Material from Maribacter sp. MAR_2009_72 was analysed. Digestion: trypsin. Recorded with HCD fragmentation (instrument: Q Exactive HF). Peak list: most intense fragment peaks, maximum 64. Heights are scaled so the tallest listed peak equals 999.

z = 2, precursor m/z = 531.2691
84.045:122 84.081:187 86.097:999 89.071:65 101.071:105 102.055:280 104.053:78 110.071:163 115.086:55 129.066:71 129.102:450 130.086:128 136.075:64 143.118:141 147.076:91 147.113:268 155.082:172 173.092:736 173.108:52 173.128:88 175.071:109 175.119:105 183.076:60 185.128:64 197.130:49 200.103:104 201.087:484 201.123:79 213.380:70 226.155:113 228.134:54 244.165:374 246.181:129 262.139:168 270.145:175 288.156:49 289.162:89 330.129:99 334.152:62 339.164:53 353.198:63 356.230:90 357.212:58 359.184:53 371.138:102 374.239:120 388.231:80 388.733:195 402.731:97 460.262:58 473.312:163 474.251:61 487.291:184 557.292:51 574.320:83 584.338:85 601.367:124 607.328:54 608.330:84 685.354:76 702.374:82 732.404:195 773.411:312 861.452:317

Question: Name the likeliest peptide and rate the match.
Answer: AEEMQVQVK, probability 99%

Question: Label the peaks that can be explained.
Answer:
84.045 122 imm E-H2O
84.081 187 imm K-NH3
86.097 999 ?
89.071 65 ?
101.071 105 imm Q
102.055 280 imm E
104.053 78 imm M
110.071 163 ?
115.086 55 ?
129.066 71 ?
129.102 450 y1-H2O
130.086 128 y1-NH3
136.075 64 ?
143.118 141 ?
147.076 91 ?
147.113 268 y1
155.082 172 ?
173.092 736 a2
173.108 52 ?
173.128 88 ?
175.071 109 ?
175.119 105 ?
183.076 60 b2-H2O
185.128 64 ?
197.130 49 ?
200.103 104 ?
201.087 484 b2
201.123 79 ?
213.380 70 ?
226.155 113 ?
228.134 54 ?
244.165 374 ?
246.181 129 y2
262.139 168 ?
270.145 175 ?
288.156 49 ?
289.162 89 ?
330.129 99 b3
334.152 62 ?
339.164 53 ?
353.198 63 ?
356.230 90 y3-H2O
357.212 58 y3-NH3
359.184 53 ?
371.138 102 ?
374.239 120 y3
388.231 80 ?
388.733 195 ?
402.731 97 ?
460.262 58 ?
473.312 163 y4
474.251 61 ?
487.291 184 ?
557.292 51 ?
574.320 83 ?
584.338 85 y5-NH3
601.367 124 y5
607.328 54 ?
608.330 84 ?
685.354 76 ?
702.374 82 ?
732.404 195 y6
773.411 312 ?
861.452 317 y7

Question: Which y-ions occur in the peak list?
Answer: y1, y2, y3, y4, y5, y6 and y7.

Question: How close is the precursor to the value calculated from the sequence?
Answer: Theoretical m/z = 531.2684, thus error = +1.3 ppm.

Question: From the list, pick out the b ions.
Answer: b2 and b3.